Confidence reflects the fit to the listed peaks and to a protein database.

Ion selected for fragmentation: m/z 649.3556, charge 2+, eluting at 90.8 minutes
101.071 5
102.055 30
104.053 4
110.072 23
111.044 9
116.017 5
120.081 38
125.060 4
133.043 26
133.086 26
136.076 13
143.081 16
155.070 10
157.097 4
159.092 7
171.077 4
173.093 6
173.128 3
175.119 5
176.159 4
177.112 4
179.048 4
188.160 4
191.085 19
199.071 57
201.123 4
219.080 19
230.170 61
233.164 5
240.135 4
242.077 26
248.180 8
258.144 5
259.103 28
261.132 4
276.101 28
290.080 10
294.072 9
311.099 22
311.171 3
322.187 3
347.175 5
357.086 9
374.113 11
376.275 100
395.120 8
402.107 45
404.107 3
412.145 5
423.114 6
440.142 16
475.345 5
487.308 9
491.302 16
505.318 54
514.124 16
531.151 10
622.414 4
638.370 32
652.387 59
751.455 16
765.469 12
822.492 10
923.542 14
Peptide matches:
* SMGVTALFDK[TMT6plex] (confidence 99%)
PTMs: a TMT 6/10/11-plex tag on K10
Molecular formula: C55[13C]4H97N12[15N]O17S
Calculated mass: 1296.6951 Da
Precursor mass error: +1.2 ppm
Cleavages seen: 8 of 9
Taxon: Canis lupus
Measured neutral mass: 1296.697 Da
Residues whose order the peaks leave open: S1-M2
Peaks accounted for: imm M = 104.05 | imm F = 120.08 | a2 = 191.09 | b2 = 219.08 | tag ion = 230.17 | internal GVT-H2O = 240.14 | internal GVT = 258.14 | b3 = 276.10 | y1 = 376.28 | y2 = 491.30 | y3 = 638.37 | y4 = 751.46 | y5 = 822.49 | y6 = 923.54

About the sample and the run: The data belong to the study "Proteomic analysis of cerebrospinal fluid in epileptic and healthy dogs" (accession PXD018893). The sample was sourced from Canis lupus familiaris. Conditions of this sample: material: cerebrospinal fluid. Enzyme used for proteolysis: trypsin. Mass spectrometer used: Q Exactive Plus.